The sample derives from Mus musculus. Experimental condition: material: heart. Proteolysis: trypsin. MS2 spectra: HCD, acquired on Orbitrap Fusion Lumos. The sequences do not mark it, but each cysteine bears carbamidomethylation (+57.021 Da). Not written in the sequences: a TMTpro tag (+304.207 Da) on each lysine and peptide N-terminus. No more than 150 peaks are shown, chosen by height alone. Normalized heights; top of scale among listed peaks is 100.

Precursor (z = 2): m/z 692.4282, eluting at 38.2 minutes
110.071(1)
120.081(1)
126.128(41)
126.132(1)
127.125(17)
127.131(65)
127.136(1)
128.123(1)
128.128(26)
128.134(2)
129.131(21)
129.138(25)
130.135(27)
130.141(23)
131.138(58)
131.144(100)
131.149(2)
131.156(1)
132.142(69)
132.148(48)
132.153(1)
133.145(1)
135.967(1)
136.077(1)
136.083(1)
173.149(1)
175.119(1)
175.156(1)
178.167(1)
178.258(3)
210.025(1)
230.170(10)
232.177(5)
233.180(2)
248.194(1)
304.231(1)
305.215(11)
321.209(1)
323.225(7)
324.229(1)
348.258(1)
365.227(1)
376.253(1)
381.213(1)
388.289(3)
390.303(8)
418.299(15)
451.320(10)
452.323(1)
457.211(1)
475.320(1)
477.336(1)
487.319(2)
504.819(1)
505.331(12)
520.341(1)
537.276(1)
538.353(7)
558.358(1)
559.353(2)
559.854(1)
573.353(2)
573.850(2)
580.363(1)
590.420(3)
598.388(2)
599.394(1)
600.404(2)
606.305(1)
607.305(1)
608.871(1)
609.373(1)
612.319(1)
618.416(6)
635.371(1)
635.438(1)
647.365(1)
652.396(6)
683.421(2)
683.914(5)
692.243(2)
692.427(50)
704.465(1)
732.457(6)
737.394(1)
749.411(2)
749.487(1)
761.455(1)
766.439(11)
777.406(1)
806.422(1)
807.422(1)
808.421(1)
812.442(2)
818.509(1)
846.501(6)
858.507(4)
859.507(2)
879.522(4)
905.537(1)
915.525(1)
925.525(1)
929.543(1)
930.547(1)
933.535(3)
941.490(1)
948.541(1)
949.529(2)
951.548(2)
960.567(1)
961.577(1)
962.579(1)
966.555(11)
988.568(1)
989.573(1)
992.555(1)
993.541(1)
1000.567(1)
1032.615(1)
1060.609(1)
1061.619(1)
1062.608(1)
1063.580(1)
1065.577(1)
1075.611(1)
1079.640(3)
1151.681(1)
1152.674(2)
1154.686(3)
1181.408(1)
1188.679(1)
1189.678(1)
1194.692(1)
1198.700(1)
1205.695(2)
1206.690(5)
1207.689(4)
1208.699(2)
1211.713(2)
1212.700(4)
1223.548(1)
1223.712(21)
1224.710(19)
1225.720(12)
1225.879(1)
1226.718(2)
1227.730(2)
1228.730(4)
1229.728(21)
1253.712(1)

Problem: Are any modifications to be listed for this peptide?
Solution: No, nothing to report.

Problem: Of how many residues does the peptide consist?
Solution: Residues: 7.

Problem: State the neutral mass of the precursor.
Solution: 1382.842 Da = 2 × (m/z − 1.00728).

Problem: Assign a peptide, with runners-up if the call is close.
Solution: LSINNSK [almost certain, 98%]

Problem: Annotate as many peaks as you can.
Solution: 451.320 [y1] | 538.353 [y2] | 652.396 [y3] | 766.439 [y4] | 879.522 [y5] | 966.555 [y6] | 418.299 [b1] | 505.331 [b2] | 618.416 [b3] | 732.457 [b4] | 846.501 [b5] | 933.535 [b6] | 520.341 [y2-H2O] | 635.371 [y3-NH3] | 749.411 [y4-NH3] | 948.541 [y6-H2O] | 949.529 [y6-NH3] | 487.319 [b2-H2O] | 600.404 [b3-H2O] | 915.525 [b6-H2O] | 390.303 [a1] | 477.336 [a2] | 590.420 [a3] | 704.465 [a4] | 818.509 [a5] | 905.537 [a6] | 683.421 [parent-H2O++] | 683.914 [parent-NH3++] | 692.427 [parent++] | 305.215 [whole tag] | 126.128 [reporter ion] | 126.132 [reporter ion] | 127.125 [reporter ion] | 127.131 [reporter ion] | 127.136 [reporter ion] | 128.123 [reporter ion] | 128.128 [reporter ion] | 128.134 [reporter ion] | 129.131 [reporter ion] | 129.138 [reporter ion] | 130.135 [reporter ion] | 130.141 [reporter ion] | 131.138 [reporter ion] | 131.144 [reporter ion] | 131.149 [reporter ion] | 132.142 [reporter ion] | 132.148 [reporter ion] | 132.153 [reporter ion] | 133.145 [reporter ion] | 452.323 [y1 isotope]

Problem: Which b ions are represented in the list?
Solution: b1, b2, b3, b4, b5 and b6.

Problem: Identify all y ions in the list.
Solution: y1, y2, y3, y4, y5 and y6.

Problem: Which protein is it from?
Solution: Titin (Ttn, A2ASS6), residues 16543 to 16549; it is shared, with other genes numbering 1.

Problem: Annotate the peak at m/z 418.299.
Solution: What appears at m/z 418.299 is b1, namely the first residue (L), charge 1+.